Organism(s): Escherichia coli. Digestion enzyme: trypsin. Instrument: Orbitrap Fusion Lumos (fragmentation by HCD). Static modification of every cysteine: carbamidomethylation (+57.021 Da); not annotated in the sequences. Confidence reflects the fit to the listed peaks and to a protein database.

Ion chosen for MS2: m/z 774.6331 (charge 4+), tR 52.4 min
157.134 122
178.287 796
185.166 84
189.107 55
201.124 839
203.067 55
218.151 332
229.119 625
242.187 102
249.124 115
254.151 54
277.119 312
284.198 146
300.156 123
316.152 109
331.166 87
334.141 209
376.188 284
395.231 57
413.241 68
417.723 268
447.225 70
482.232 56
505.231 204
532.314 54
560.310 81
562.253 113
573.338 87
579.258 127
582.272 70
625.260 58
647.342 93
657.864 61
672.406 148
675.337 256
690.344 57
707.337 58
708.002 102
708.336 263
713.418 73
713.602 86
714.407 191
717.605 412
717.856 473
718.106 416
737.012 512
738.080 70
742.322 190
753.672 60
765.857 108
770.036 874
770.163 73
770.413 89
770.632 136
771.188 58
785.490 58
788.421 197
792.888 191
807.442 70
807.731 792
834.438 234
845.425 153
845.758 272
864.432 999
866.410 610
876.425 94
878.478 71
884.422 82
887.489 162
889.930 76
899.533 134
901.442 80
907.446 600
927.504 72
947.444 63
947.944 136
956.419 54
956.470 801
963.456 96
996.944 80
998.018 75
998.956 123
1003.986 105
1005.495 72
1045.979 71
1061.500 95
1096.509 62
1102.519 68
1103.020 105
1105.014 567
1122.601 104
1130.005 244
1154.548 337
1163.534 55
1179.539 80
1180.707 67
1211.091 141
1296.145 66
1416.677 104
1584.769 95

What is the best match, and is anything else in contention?
DLFEGLLVSDLDGHPAPGVAESWDNKDAK
P(correct): 99%
Also possible: nothing close

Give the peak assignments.
864.432 -> y25^3+; 770.036 -> y22^3+; 201.124 -> a2; 956.470 -> y27^3+; 807.731 -> y23^3+; 229.119 -> b2; 907.446 -> y26^3+; 1105.014 -> y21^2+; 737.012 -> y21^3+; 717.856 -> y27^4+ isotope; 718.106 -> y27^4+ 2nd isotope; 717.605 -> y27^4+; 1154.548 -> y22^2+; 218.151 -> y2; 277.119 -> internal FE; 376.188 -> b3; 845.758 -> y24^3+ isotope; 675.337 -> b6; 334.141 -> internal FEG; 505.231 -> b4; 788.421 -> b7; 792.888 -> y15^2+; 887.489 -> b8; 845.425 -> y24^3+; 284.198 -> internal GLL; 1211.091 -> y23^2+; 947.944 -> y18^2+ isotope; 300.156 -> internal EGL; 249.124 -> internal FE-28; 562.253 -> b5; 316.152 -> y3-17; 1003.986 -> y19^2+; 1416.677 -> y13; 708.002 -> y20^3+; 963.456 -> y8; 1584.769 -> y15; 1061.500 -> y20^2+; 876.425 -> y7; 647.342 -> a6; 770.413 -> b7-18; 889.930 -> y17^2+; 582.272 -> y10^2+; 447.225 -> internal LFEG; 413.241 -> internal EGLL; 1296.145 -> y25^2+; 947.444 -> y18^2+; 1096.509 -> y21-17^2+; 690.344 -> y6; 482.232 -> y8^2+; 203.067 -> internal SD; 1163.534 -> y10; 254.151 -> internal PGV